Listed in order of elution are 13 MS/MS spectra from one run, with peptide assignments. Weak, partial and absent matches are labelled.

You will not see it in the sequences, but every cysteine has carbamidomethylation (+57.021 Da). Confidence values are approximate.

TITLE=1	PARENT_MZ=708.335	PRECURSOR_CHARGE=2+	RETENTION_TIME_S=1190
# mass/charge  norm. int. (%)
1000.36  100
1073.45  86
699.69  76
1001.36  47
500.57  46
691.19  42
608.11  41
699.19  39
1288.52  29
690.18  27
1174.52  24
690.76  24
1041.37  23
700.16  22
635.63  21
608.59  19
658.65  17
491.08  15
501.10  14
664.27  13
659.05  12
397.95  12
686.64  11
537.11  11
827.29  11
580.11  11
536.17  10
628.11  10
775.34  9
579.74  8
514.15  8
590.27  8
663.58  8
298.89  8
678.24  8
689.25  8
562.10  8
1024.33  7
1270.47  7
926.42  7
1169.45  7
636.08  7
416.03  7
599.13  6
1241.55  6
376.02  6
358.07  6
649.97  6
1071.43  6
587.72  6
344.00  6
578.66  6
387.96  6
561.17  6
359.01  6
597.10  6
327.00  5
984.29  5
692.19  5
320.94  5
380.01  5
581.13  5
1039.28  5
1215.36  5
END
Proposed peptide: VTGSAPQFNHSDR
How sure: confident, 99%
Competing matches: none close
Fragment matches: y4 514.15 | y5 628.11 | y6 775.34 | y8 1000.36 | y8^2 500.57 | y9 1071.43 | y9^2 536.17 | y10^2 580.11 | y11^2 608.11 | y12^2 659.05 | b5 416.03 | b12 1241.55 | p-H2O^2 699.69 | y8 isotope 1001.36

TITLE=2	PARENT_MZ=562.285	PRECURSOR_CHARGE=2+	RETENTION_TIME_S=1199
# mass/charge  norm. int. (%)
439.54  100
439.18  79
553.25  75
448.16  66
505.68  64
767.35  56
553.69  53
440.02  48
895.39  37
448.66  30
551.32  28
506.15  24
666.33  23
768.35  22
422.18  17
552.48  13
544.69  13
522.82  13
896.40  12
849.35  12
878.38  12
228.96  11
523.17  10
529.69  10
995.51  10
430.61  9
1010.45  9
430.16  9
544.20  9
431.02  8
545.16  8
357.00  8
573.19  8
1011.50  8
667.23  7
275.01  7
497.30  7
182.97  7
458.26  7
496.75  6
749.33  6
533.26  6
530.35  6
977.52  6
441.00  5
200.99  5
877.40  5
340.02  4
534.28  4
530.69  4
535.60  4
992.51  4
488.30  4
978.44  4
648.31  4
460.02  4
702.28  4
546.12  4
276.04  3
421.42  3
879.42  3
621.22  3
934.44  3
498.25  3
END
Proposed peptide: LDQTDEFKK
How sure: confident, 99%
Competing matches: none close
Fragment matches: y3 422.18 | y4 551.32 | y5 666.33 | y6 767.35 | y7 895.39 | y7^2 448.16 | y8 1010.45 | y8^2 505.68 | b2 228.96 | b3 357.00 | b4 458.26 | b5 573.19 | b6 702.28 | b7 849.35 | b8 977.52 | y4-H2O 533.26 | y5-H2O 648.31 | y6-H2O 749.33 | y7-H2O 877.40 | y7-NH3 878.38 | y7-H2O^2 439.18 | y8-H2O 992.51 | b3-NH3 340.02 | a2 200.99 | a4 430.16 | p-H2O^2 553.25 | y4 isotope 552.48 | y5 isotope 667.23 | y6 isotope 768.35 | y7-NH3 isotope 879.42 | y7 isotope 896.40 | b8 isotope 978.44

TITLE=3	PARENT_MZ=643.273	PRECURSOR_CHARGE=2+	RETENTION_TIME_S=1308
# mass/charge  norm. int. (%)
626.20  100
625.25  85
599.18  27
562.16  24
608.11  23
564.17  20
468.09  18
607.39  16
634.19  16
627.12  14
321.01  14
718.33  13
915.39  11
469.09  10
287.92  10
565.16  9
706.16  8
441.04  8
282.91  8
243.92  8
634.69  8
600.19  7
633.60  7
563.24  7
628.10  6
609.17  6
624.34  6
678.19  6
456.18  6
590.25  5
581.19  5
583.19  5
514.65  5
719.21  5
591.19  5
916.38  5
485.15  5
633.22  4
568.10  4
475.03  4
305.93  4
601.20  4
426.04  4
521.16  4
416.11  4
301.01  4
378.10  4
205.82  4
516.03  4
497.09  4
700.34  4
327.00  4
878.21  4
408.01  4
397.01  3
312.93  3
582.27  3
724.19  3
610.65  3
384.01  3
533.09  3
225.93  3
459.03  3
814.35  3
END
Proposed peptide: EDYCGVSAEQK
How sure: tentative, 60%
Competing matches: none close
Fragment matches: y5 562.16 | y7 718.33 | b3 408.01 | b4 568.10 | b5 625.25 | b6 724.19 | y7-H2O 700.34 | b6-H2O 706.16 | p-H2O^2 634.19 | y5 isotope 563.24 | y7 isotope 719.21

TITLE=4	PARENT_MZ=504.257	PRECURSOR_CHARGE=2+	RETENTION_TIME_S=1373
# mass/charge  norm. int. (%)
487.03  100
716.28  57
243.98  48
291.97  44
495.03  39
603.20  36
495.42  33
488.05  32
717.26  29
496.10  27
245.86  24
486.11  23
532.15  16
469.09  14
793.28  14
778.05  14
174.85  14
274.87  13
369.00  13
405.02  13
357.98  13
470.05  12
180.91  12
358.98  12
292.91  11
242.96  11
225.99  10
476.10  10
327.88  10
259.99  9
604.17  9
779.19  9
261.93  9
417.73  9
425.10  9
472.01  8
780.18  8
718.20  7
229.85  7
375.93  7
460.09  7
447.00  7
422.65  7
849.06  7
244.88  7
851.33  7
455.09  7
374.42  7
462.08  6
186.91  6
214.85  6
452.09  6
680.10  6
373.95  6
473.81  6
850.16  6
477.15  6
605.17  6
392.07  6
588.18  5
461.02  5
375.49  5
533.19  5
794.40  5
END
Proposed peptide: YQIAYGHR
How sure: fairly confident, 85%
Competing matches: none close
Fragment matches: y1 174.85 | y3 369.00 | y4 532.15 | y5 603.20 | y6 716.28 | y7^2 422.65 | b2 291.97 | b3 405.02 | b4 476.10 | b2-NH3 274.87 | p-H2O^2 495.03 | y4 isotope 533.19 | y5 isotope 604.17 | y6 isotope 717.26

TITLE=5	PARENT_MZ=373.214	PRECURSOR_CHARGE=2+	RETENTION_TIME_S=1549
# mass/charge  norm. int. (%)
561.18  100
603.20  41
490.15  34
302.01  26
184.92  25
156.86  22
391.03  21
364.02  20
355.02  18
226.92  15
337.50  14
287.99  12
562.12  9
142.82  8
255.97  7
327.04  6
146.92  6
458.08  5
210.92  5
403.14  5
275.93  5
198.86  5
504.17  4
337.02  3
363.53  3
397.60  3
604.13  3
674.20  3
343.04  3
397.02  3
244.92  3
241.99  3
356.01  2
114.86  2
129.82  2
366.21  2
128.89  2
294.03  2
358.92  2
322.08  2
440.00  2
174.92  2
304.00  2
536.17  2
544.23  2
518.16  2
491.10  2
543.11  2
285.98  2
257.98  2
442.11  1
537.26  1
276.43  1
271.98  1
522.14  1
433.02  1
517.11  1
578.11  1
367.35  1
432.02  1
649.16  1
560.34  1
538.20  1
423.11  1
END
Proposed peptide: AAISDLR
How sure: leaning, 70%
Competing matches: AALSDLR, doubtful, 15%
Fragment matches (first sequence): y2 287.99 | y3 403.14 | y4 490.15 | y5 603.20 | y5^2 302.01 | y6 674.20 | y6^2 337.50 | b2 142.82 | b3 255.97 | b4 343.04 | b5 458.08 | p-H2O^2 364.02 | y4 isotope 491.10 | y5 isotope 604.13

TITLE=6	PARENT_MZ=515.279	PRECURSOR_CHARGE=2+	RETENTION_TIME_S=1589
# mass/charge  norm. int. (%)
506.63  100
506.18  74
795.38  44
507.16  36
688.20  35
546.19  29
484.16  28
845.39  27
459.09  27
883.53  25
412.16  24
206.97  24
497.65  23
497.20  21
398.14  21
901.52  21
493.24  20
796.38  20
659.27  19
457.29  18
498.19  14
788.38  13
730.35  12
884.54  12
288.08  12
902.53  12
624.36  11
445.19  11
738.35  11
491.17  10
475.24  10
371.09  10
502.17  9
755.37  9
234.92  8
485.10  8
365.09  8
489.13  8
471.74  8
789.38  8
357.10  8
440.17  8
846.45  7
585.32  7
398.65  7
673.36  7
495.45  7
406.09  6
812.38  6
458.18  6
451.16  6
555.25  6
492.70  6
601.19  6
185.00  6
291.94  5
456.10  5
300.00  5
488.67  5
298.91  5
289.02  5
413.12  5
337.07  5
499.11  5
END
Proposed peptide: IADAIAEQAK
How sure: fairly confident, 90%
Competing matches: none close
Fragment matches: y4 475.24 | y5 546.19 | y6 659.27 | y7 730.35 | y8 845.39 | b2 185.00 | b3 300.00 | b4 371.09 | b5 484.16 | b6 555.25 | b8 812.38 | b9 883.53 | b8-NH3 795.38 | p-H2O^2 506.63 | b5 isotope 485.10 | b8-NH3 isotope 796.38 | y8 isotope 846.45 | b9 isotope 884.54

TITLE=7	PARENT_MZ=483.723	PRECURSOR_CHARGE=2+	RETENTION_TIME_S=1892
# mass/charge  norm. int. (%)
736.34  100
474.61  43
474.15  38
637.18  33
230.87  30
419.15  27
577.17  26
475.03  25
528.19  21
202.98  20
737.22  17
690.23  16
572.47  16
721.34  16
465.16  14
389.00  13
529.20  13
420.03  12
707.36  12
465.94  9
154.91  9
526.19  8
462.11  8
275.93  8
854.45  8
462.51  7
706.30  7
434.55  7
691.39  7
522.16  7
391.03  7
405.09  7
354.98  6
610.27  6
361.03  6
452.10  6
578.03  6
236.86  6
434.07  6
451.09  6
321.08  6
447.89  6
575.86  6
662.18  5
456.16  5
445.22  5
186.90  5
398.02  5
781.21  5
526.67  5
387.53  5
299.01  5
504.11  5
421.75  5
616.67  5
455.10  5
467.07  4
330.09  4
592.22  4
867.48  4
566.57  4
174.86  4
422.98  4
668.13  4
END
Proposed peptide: VMVDMTDR
How sure: fairly confident, 85%
Competing matches: none close
Fragment matches: y3 391.03 | y4 522.16 | y5 637.18 | y6 736.34 | b2 230.87 | b3 330.09 | b4 445.22 | y4-H2O 504.11 | a2 202.98 | p-H2O^2 474.61 | y6 isotope 737.22

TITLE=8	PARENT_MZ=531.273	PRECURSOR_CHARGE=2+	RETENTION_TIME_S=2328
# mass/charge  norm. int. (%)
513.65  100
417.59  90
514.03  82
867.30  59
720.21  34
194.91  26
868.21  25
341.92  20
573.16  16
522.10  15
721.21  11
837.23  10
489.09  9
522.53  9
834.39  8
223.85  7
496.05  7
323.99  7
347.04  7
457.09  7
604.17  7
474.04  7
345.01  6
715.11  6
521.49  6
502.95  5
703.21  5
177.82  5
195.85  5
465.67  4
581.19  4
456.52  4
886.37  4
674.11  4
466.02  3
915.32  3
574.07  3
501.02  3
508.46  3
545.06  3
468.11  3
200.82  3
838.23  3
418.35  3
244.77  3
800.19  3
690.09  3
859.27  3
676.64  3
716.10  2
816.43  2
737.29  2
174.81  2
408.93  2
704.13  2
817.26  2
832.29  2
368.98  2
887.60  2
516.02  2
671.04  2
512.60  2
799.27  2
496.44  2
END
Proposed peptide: GHFFPESLK
How sure: fairly confident, 85%
Competing matches: none close
Fragment matches: y3 347.04 | y5 573.16 | y6 720.21 | y7 867.30 | b2 194.91 | b3 341.92 | b4 489.09 | b6 715.11 | b8 915.32 | y6-NH3 703.21 | b3-H2O 323.99 | p-H2O^2 522.10 | y5 isotope 574.07 | y6-NH3 isotope 704.13 | b6 isotope 716.10 | y6 isotope 721.21 | y7 isotope 868.21

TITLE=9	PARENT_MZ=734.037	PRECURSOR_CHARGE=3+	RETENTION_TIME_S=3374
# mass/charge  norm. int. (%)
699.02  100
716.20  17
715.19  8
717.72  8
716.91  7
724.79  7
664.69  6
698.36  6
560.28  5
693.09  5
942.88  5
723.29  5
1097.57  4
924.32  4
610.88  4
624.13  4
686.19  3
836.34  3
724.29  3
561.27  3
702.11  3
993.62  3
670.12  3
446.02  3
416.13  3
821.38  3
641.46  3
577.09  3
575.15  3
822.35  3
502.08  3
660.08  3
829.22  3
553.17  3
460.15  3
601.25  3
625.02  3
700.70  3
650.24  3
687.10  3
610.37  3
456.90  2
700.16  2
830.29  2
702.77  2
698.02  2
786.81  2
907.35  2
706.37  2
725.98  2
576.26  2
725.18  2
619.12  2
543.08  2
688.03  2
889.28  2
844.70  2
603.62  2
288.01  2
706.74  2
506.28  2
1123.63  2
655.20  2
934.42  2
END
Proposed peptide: no reliable match

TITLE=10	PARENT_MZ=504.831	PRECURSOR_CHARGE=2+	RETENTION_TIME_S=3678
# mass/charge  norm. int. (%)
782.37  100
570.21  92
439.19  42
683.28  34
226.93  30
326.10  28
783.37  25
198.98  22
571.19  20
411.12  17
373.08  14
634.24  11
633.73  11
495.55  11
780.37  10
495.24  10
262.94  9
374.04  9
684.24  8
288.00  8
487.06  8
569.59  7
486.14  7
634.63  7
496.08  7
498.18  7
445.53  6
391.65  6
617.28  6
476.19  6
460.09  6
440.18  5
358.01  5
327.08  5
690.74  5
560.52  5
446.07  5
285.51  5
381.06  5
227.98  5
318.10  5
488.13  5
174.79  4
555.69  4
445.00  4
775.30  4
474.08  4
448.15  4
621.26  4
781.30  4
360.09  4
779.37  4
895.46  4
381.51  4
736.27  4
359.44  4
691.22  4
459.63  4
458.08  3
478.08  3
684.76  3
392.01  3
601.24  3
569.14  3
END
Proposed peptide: LIVIPQGIR
How sure: fairly confident, 90%
Competing matches: none close
Fragment matches: y2 288.00 | y5 570.21 | y6 683.28 | y7 782.37 | y7^2 391.65 | y8 895.46 | b2 226.93 | b3 326.10 | b4 439.19 | a2 198.98 | p-H2O^2 495.55 | b4 isotope 440.18 | y5 isotope 571.19 | y6 isotope 684.24 | y7 isotope 783.37

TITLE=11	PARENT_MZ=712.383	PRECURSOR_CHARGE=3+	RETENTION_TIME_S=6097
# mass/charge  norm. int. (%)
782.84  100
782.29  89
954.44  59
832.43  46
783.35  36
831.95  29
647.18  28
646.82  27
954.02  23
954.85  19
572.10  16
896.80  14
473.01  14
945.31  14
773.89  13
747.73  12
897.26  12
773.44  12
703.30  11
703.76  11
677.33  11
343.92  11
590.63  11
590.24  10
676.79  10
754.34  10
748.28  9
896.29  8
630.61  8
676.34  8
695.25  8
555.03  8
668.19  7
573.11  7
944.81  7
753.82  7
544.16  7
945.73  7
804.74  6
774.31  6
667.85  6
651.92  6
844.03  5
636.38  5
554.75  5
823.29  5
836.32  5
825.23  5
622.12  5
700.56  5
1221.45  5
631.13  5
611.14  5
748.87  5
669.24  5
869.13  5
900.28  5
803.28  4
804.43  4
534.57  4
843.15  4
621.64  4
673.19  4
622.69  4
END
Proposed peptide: NLDEVGTIIAEDGVILAAGHK
How sure: fairly confident, 90%
Competing matches: none close
Fragment matches: y12^2 590.63 | y13^2 647.18 | y14^2 703.76 | y15^2 754.34 | y16^2 782.84 | y17^2 832.43 | y18^2 896.80 | y19^2 954.44 | y16-H2O^2 773.89

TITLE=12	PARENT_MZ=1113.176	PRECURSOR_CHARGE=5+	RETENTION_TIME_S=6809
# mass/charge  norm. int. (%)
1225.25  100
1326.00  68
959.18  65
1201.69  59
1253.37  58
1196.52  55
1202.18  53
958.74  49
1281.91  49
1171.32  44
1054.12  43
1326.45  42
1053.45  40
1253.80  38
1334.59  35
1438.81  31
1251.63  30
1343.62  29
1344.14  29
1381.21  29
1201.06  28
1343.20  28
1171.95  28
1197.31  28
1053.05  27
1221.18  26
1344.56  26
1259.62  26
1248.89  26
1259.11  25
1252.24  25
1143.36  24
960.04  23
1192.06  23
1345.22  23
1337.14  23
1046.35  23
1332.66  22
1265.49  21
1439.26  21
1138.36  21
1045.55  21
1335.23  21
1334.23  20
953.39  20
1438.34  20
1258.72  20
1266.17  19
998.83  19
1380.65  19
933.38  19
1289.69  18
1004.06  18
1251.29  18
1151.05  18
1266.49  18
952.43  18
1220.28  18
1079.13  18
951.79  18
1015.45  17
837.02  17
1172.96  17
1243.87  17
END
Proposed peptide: no peptide assigned

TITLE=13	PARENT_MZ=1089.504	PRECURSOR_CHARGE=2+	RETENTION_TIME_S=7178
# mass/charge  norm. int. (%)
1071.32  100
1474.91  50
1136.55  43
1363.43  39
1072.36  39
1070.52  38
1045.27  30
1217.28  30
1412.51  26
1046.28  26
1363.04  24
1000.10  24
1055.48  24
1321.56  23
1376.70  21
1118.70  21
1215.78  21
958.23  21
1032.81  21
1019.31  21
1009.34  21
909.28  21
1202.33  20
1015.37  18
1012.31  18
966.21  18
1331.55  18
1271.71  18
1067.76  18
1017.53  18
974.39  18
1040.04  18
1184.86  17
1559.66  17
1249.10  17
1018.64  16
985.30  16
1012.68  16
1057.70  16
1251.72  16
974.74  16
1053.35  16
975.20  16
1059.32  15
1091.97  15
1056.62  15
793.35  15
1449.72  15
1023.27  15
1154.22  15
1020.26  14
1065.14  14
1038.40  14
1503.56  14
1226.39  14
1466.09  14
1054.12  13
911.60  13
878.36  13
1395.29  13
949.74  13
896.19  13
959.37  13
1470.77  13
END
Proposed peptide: unassigned

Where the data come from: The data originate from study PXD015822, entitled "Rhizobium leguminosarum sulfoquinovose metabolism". Sample from Rhizobium cf. leguminosarum. Whole-cell lysates in SDS buffer, acetone precipitation, urea/thiourea resuspension, TCEP reduction, chloroacetamide alkylation, overnight trypsin digestion, C18 StageTip cleanup; label-free DDA on LTQ Orbitrap Elite. The sample: material: whole cell lysate; treatment: sulfoquinovose. Peptides were produced with trypsin as the protease. Instrument: LTQ Orbitrap Elite; fragmentation: CID. Low-resolution MS/MS; allow 0.5 m/z on fragment masses.